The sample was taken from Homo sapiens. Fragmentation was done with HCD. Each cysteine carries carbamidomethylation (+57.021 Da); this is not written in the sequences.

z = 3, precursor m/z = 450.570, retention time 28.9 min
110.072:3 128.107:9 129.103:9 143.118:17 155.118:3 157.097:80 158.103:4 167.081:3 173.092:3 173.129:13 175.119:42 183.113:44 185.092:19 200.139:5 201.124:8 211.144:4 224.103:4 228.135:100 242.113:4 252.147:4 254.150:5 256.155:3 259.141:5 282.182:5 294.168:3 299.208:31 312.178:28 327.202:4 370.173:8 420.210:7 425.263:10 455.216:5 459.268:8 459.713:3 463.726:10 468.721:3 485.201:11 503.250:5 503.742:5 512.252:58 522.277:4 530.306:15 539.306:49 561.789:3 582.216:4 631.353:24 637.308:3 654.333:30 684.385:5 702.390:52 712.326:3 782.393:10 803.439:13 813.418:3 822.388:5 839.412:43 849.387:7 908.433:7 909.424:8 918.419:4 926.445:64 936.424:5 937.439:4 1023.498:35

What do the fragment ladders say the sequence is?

Precursor m/z 450.570 at 3+ works out to 1348.688 Da neutral mass.

The y ions, taken from the C-terminus, build up from water plus a proton (19.018):
y1 175.119: +156.101 = R
y2 312.178: +137.059 = H
y3 425.263: +113.085 = L/I
y4 539.306: +114.043 = N
y5 654.333: +115.027 = D
y6 782.393: +128.060 = Q
y7 839.412: +57.019 = G
y8 926.445: +87.033 = S
y9 1023.498: +97.053 = P
End of the y ladder to MH+: 326.20 = residues not identified by this step

The b ladder begins at 1.007 (a proton) and is read from the N-terminus:
b? 157.097: +156.090 = a gap that could be R, or G + V
b? 228.135: +71.038 = A
b? 327.202: +99.067 = V

So far the sequence reads <156.090>AVPSGQDNLHR, with masses in place of the unread parts. Mass does not tell L from I, so L stands for either.

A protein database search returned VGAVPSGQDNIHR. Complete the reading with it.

- VG: calculated 156.090, observed 156.090
The peptide's calculated mass is 1348.685 Da.

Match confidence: almost certain, 99%
Fragment ions: 110.072 = H immonium; 129.103 = a2; 157.097 = b2; 158.103 = b2 isotope; 167.081 = internal PS-18; 175.119 = y1; 185.092 = internal PS; 200.139 = a3; 224.103 = internal PSG-18; 228.135 = b3; 242.113 = internal PSG; 294.168 = y2-18; 299.208 = a4; 312.178 = y2; 327.202 = b4; 370.173 = internal PSGQ; 420.210 = y7^2+; 425.263 = y3; 455.216 = y8-17^2+; 463.726 = y8^2+; 485.201 = internal PSGQD; 503.250 = y9-18^2+; 503.742 = y9-17^2+; 512.252 = y9^2+; 522.277 = y4-17; 539.306 = y4; 561.789 = y10^2+; 637.308 = y5-17; 654.333 = y5; 782.393 = y6; 822.388 = y7-17; 839.412 = y7; 908.433 = y8-18; 909.424 = y8-17; 926.445 = y8; 1023.498 = y9